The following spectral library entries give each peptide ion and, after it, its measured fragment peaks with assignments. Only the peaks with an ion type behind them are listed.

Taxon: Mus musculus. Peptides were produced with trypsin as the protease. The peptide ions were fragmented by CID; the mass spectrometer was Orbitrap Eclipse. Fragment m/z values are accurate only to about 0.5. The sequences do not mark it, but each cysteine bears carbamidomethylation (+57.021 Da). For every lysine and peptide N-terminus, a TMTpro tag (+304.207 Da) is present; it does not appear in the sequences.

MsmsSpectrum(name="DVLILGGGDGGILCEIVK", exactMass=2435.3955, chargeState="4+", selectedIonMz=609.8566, peak_list=[(275.7, 9, "y2++"), (373.4, 24, "b4++"), (430.0, 76, "b5++"), (451.4, 100, "y1"), (452.5, 16, "y1 isotope"), (458.5, 72, "b6++"), (476.8, 11, "y5++"), (515.4, 8, "b8++"), (533.5, 14, "y6++ or y2-NH3"), (550.5, 93, "y2"), (551.6, 24, "y2 isotope"), (630.1, 61, "b11++"), (632.5, 31, "b3"), (633.5, 7, "b3 isotope"), (646.9, 10, "y9++"), (686.7, 30, "b12++"), (733.1, 28, "y11++"), (742.9, 11, "b13++"), (745.5, 70, "b4"), (746.5, 27, "b4 isotope"), (761.4, 33, "y12++"), (789.9, 69, "y13++"), (846.7, 16, "y14++"), (858.5, 19, "b5"), (887.9, 16, "b15++"), (944.0, 11, "b16++"), (972.5, 5, "b7")])
How sure: near certain, 99%

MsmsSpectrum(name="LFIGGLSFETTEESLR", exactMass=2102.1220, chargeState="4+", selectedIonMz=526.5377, peak_list=[(317.4, 8, "y5++"), (375.3, 16, "y3"), (418.4, 27, "b1"), (482.7, 12, "y8++"), (504.4, 49, "y4"), (505.6, 8, "y4 isotope"), (556.4, 17, "y9++"), (565.4, 100, "b2"), (600.0, 43, "y10++"), (633.3, 30, "y5"), (656.3, 6, "y11++"), (678.7, 52, "b3"), (684.8, 31, "y12++"), (713.4, 69, "y13++"), (726.9, 17, "b11-H2O++"), (734.4, 11, "y6"), (735.5, 15, "b4"), (770.0, 8, "y14++"), (835.4, 13, "y7"), (905.5, 6, "b6")])
How sure: near certain, 99%